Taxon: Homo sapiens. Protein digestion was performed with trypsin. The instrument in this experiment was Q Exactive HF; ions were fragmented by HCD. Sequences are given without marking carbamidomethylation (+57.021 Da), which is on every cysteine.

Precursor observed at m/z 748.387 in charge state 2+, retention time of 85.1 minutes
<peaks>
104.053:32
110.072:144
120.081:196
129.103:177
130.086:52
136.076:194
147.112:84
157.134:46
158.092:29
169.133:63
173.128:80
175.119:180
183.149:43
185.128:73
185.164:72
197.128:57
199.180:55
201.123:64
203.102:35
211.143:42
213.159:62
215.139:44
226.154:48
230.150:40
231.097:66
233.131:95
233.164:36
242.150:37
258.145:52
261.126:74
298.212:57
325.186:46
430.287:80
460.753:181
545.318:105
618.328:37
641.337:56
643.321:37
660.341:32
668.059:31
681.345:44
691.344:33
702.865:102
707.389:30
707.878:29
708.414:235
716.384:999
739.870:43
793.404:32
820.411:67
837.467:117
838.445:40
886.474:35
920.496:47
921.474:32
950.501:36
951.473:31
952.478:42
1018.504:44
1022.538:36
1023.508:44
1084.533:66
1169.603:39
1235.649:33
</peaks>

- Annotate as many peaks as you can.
  716.384 precursor-CH4SO^2; 120.081 Imm-F; 460.753 y7^2; 175.119 y1; 545.318 y4; 233.131 a2; 430.287 y3; 261.126 b2; 197.128 b2-CH4SO; 920.496 y7; 1018.504 y8-NH3; 739.870 precursor-NH3^2; 643.321 y5-NH3; 618.328 y10^2; 1235.649 y10; 104.053 Imm-M; 660.341 y5; 158.092 y1-NH3

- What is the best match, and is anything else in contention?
  M(+15.99)LSLDFLDDVRR (high)

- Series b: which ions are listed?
  b2.

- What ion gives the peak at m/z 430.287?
  m/z 430.287 represents y3, namely the last 3 residues (VRR), charge 1+.

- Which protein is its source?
  Signal peptidase complex catalytic subunit SEC11A (SEC11A, P67812), residues 1 to 12.

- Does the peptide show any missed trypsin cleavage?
  Count: 1. Location: after R11.